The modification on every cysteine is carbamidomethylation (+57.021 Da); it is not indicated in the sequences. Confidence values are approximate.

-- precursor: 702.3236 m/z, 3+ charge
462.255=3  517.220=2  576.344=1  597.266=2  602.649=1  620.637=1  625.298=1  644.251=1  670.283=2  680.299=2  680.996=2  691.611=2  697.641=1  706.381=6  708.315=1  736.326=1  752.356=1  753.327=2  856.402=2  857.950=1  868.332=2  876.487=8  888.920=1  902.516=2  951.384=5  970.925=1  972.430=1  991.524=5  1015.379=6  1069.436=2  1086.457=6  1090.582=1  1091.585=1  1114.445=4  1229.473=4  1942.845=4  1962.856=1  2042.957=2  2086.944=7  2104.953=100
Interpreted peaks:
462.255 y4+
706.381 y6+
876.487 y8+
951.384 b8-CH4SO+
970.925 b17-H2O++
991.524 y9+
1015.379 b8+
1086.457 a9+
1090.582 y10+
1091.585 y10+ M+1
1114.445 b9+
1229.473 b10+
2104.953 parent+
Best match: DDKHEQDM[+15.9949]VN[+0.9840]GIMLSVEK (90%)
Mods: oxidation on M8 and deamidation on N10; Matched intensity: 75%; Bond coverage: 5 of 17; Observed mass: 2103.949 Da; Stretches of unproven order: D1-M8, G11-I12, M13-L14, S15-K18

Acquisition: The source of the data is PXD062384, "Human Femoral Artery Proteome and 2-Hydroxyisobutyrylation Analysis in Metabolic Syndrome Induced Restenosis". The sample was sourced from Homo sapiens. The digest was prepared with trypsin. Spectra were acquired on timsTOF Pro. These are deconvoluted peaks, so an ion of higher charge, the precursor included, can appear at its 1+ m/z.